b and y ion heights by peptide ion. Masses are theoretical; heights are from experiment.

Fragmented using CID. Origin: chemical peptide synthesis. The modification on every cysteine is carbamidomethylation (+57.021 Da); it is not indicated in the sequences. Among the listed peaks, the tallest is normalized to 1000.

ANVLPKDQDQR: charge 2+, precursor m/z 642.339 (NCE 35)
{886.438, 1000} "y7"
{981.500, 640} "b9"
{303.178, 610} "y2"
{285.156, 300} "b3"
{546.263, 130} "y4"
{443.723, 120} "y7++"
{500.265, 100} "y8++"
{738.414, 100} "b7"
{999.522, 80} "y8"
{661.290, 70} "y5"
{186.087, 60} "b2"
{549.799, 60} "y9++"
{398.240, 50} "b4"
{789.385, 40} "y6"
{606.820, 20} "y10++"
{1098.590, 10} "y9"

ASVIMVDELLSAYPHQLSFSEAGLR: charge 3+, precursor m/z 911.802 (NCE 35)
{752.881, 1000} "y13++"
{831.915, 550} "y15++"
{671.349, 400} "y12++"
{1182.089, 290} "y21++"
{622.823, 250} "y11++"
{1067.034, 230} "y19++"
{1116.568, 230} "y20++"
{788.399, 220} "y14++"
{888.457, 160} "y16++"
{1238.631, 130} "y22++"
{1071.575, 110} "b10"
{1392.708, 70} "b13"
{944.999, 60} "y17++"
{1229.645, 60} "b12"
{1009.521, 50} "y18++"
{866.437, 40} "y8"
{958.491, 40} "b9"
{1107.579, 40} "y10"
{1158.608, 30} "b11"
{1159.572, 30} "b21++"
{371.229, 20} "b4"
{502.269, 20} "b5"
{779.405, 20} "y7"
{979.521, 20} "y9"
{632.336, 10} "y6"
{845.407, 10} "b8"
{1195.091, 10} "b22++"
{1288.165, 10} "y23++"

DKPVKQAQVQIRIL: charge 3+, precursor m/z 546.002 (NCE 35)
{696.938, 1000} "y12++"
{642.430, 289} "y5"
{514.371, 173} "y4"
{741.498, 173} "y6"
{244.129, 96} "b2"
{401.287, 96} "y3"
{598.877, 96} "y10++"
{648.411, 96} "y11++"
{497.788, 77} "b9++"
{534.830, 77} "y9++"
{440.250, 58} "b4"
{752.952, 58} "b13++"
{561.817, 38} "b10++"
{869.557, 38} "y7"
{940.594, 38} "y8"
{1068.652, 38} "y9"
{371.253, 19} "y6++"
{470.801, 19} "y8++"

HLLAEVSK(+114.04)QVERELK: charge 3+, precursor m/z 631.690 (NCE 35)
{821.960, 1000} "y13++"
{765.418, 200} "y12++"
{878.502, 170} "y14++"
{817.436, 150} "b13++"
{251.150, 120} "b2"
{873.979, 90} "b14++"
{610.343, 70} "b10++"
{545.341, 60} "y4"
{615.844, 60} "y9++"
{260.197, 50} "y2"
{665.378, 50} "y10++"
{564.314, 40} "b5"
{663.382, 40} "b6"
{729.899, 40} "y11++"
{389.239, 30} "y3"
{560.809, 30} "b9++"
{674.383, 30} "y5"
{773.452, 30} "y6"
{364.234, 20} "b3"
{435.271, 20} "b4"
{451.259, 20} "y7++"
{572.328, 20} "y8++"
{752.915, 20} "b12++"
{387.229, 10} "y6++"
{496.780, 10} "b8++"
{750.414, 10} "b7"

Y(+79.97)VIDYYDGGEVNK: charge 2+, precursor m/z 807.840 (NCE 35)
{1159.490, 1000} "y10"
{881.400, 960} "y8"
{718.337, 700} "y7"
{1044.463, 550} "y9"
{734.280, 540} "b5"
{1272.574, 430} "y11"
{343.105, 390} "b2"
{897.343, 340} "b6"
{1255.455, 280} "b10"
{603.310, 270} "y6"
{456.189, 250} "b3"
{1012.370, 240} "b7"
{1371.643, 220} "y12"
{571.216, 210} "b4"
{636.791, 160} "y11++"
{1354.524, 160} "b11"
{546.288, 110} "y5"
{360.224, 90} "y3"
{261.156, 70} "y2"
{489.267, 70} "y4"
{686.325, 70} "y12++"
{1126.413, 70} "b9"
{1468.567, 70} "b12"
{580.249, 50} "y10++"
{1069.391, 40} "b8"
{441.204, 20} "y8++"
{522.735, 20} "y9++"

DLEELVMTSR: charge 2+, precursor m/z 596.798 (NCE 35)
{494.239, 1000} "y4"
{699.356, 857} "b6"
{363.199, 469} "y3"
{830.396, 367} "b7"
{931.444, 306} "b8"
{706.392, 265} "y6"
{835.434, 265} "y7"
{964.477, 255} "y8"
{262.151, 245} "y2"
{487.203, 235} "b4"
{482.742, 173} "y8++"
{593.308, 133} "y5"
{358.161, 112} "b3"
{229.118, 102} "b2"
{1018.476, 71} "b9"
{175.119, 31} "y1"
{539.284, 31} "y9++"
{600.288, 20} "b5"

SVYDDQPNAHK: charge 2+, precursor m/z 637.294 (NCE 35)
{544.244, 1000} "y9++"
{566.305, 360} "y5"
{1087.480, 210} "y9"
{924.417, 180} "y8"
{809.390, 160} "y7"
{580.225, 110} "b5"
{694.363, 110} "y6"
{708.284, 60} "b6"
{465.198, 50} "b4"
{1127.475, 50} "b10"
{405.199, 40} "y7++"
{462.712, 40} "y8++"
{284.172, 30} "y2"
{350.171, 30} "b3"
{593.778, 30} "y10++"
{187.108, 20} "b2"
{355.209, 20} "y3"
{469.252, 20} "y4"
{990.416, 20} "b9"

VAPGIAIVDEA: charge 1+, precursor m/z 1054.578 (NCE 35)
{884.472, 1000} "y9"
{965.530, 350} "b10"
{721.461, 170} "b8"
{622.392, 130} "b7"
{836.488, 70} "b9"
{509.308, 30} "b6"
{617.314, 20} "y6"
{438.271, 10} "b5"

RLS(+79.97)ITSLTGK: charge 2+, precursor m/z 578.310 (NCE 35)
{550.275, 1000} "b4"
{719.430, 930} "y7"
{305.182, 640} "y3"
{270.192, 560} "b2"
{606.346, 470} "y6"
{505.298, 440} "y5"
{886.428, 380} "y8"
{204.134, 360} "y2"
{418.266, 250} "y4"
{1009.508, 220} "b9"
{500.260, 160} "y9++"
{426.223, 100} "b7++"
{476.747, 80} "b8++"
{999.512, 80} "y9"
{253.153, 70} "y5++"
{651.323, 70} "b5"
{443.718, 60} "y8++"
{738.355, 60} "b6"
{851.439, 50} "b7"
{952.486, 50} "b8"
{360.219, 40} "y7++"
{437.191, 40} "b3"
{369.681, 20} "b6++"
{326.165, 10} "b5++"

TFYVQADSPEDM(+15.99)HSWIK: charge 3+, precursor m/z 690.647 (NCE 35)
{911.409, 1000} "y15++"
{912.410, 330} "b8"
{780.343, 260} "y13++"
{829.878, 260} "y14++"
{716.314, 130} "y12++"
{680.796, 90} "y11++"
{249.123, 70} "b2"
{412.187, 70} "b3"
{623.282, 60} "y10++"
{511.255, 40} "b4"
{670.367, 30} "y5"
{579.766, 20} "y9++"
{639.314, 20} "b5"
{710.351, 10} "b6"
{825.378, 10} "b7"

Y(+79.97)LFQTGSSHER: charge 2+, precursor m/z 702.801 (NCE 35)
{773.354, 1000} "y7"
{524.744, 920} "y9++"
{672.306, 810} "y6"
{901.412, 530} "y8"
{504.189, 290} "b3"
{357.121, 280} "b2"
{528.253, 200} "y4"
{615.284, 170} "y5"
{733.296, 170} "b5"
{632.248, 130} "b4"
{441.220, 120} "y3"
{1048.481, 120} "y9"
{1230.483, 120} "b10"
{581.286, 100} "y10++"
{304.162, 80} "y2"
{1101.440, 70} "b9"
{877.349, 40} "b7"
{451.210, 30} "y8++"
{551.224, 30} "b9++"
{964.381, 30} "b8"
{790.317, 20} "b6"